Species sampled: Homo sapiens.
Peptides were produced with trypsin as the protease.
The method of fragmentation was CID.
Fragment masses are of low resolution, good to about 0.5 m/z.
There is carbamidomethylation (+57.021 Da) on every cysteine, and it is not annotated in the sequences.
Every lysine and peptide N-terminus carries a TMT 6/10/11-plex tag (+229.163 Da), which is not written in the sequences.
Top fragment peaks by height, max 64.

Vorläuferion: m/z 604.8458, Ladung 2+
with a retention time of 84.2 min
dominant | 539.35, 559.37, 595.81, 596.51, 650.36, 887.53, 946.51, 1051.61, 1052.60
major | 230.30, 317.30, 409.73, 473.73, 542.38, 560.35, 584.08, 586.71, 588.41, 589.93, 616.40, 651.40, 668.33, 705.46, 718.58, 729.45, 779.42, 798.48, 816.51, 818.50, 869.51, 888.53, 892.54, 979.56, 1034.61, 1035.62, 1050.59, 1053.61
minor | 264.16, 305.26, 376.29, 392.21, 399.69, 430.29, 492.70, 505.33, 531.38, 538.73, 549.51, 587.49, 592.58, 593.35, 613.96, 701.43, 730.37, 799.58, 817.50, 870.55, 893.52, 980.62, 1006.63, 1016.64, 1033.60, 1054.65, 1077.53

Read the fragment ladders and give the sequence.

Precursor (2+) at m/z 604.8458: neutral mass 1207.677 Da.

y series, C-terminal residue first, counted from water plus a proton (19.018):
y 593.35: +574.33 = residues left unassigned
y 650.36: +57.01 = G
y 779.42: +129.06 = E
y 892.54: +113.12 = L/I
Remaining mass between the last y ion and MH+: 316.14 = S with the terminal +229.16

b ladder, read from the N-terminal end, beginning with a proton (1.007):
b1 317.30: +316.29 = S with the terminal +229.16
b2 430.29: +112.99 = L/I
b3 559.37: +129.08 = E
b4 616.40: +57.03 = G
b5 729.45: +113.05 = L/I
b6 816.51: +87.06 = S
b7 887.53: +71.02 = A
b8 1034.61: +147.08 = F
Taking water and the last b ion from MH+ leaves 156.06 = R

The sequence assigned to this spectrum is SLEGLSAFR, and its computed mass is 1207.676 Da. Note that the steps do not separate L from I.

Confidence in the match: very high, 99%
Peak labels:
593.35: y5
650.36: y6
779.42: y7
892.54: y8
317.30: b1
430.29: b2
559.37: b3
616.40: b4
729.45: b5
816.51: b6
887.53: b7
1034.61: b8
798.48: b6-H2O
869.51: b7-H2O
1016.64: b8-H2O
531.38: a3
588.41: a4
701.43: a5
1006.63: a8
595.81: precursor-H2O(2+)
560.35: b3 iso1
651.40: y6 iso1
730.37: b5 iso1
799.58: b6-H2O iso1
817.50: b6 iso1
888.53: b7 iso1
893.52: y8 iso1
1035.62: b8 iso1